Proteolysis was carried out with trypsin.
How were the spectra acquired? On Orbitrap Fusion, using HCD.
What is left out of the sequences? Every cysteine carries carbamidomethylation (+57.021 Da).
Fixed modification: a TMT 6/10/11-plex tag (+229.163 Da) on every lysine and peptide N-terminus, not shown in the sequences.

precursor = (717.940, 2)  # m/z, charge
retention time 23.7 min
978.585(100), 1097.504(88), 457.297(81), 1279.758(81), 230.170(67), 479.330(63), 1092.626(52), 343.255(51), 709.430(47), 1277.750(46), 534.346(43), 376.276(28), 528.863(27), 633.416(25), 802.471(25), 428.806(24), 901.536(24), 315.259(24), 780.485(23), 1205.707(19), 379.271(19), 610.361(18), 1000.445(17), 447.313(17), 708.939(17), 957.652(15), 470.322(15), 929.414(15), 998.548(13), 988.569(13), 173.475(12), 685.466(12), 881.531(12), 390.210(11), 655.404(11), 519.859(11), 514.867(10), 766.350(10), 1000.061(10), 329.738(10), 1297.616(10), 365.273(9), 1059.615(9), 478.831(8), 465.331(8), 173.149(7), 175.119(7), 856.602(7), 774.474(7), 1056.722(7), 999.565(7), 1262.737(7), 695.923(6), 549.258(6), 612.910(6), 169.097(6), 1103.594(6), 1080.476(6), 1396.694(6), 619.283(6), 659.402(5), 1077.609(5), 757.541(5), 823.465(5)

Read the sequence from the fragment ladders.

A precursor at m/z 717.940 with charge 2+ means a neutral mass of 1433.865 Da.

Reading the y ions from the C-terminus, with water plus a proton (19.018) as the start:
y1 376.276: +357.258 = K(+229.16)
y2 447.313: +71.037 = A
y3 534.346: +87.033 = S
y4 633.416: +99.070 = V
y5 780.485: +147.069 = F
y6 881.531: +101.046 = T
y7 978.585: +97.054 = P
y8 1092.626: +114.041 = N
Last y ion to whole peptide (MH+): 342.25 = L/I with the terminal +229.16

b series (read from the N-terminus; start 1.007, a proton):
b1 343.255: +342.248 = L/I with the terminal +229.16
b2 457.297: +114.042 = N
b4 655.404: +198.107 = possibly P + T (order not shown)
b5 802.471: +147.067 = F
b6 901.536: +99.065 = V
b7 988.569: +87.033 = S
b8 1059.615: +71.046 = A
Difference between MH+ less water and the last b ion: 357.25 = K(+229.16)

The matching sequence is LNPTFVSAK, which has a calculated mass of 1433.865 Da. The mass differences alone cannot distinguish L from I.

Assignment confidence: 99%
Marked peaks: tag ion = 230.17 | a1 = 315.26 | b1 = 343.26 | y1 = 376.28 | y2 = 447.31 | b2 = 457.30 | y3 = 534.35 | y4 = 633.42 | b4 = 655.40 | parent-H2O 2+ = 708.94 | parent-NH3 2+ = 709.43 | a5 = 774.47 | y5 = 780.49 | b5 = 802.47 | y6 = 881.53 | b6 = 901.54 | y7 = 978.59 | b7 = 988.57 | b8 = 1059.62 | y8 = 1092.63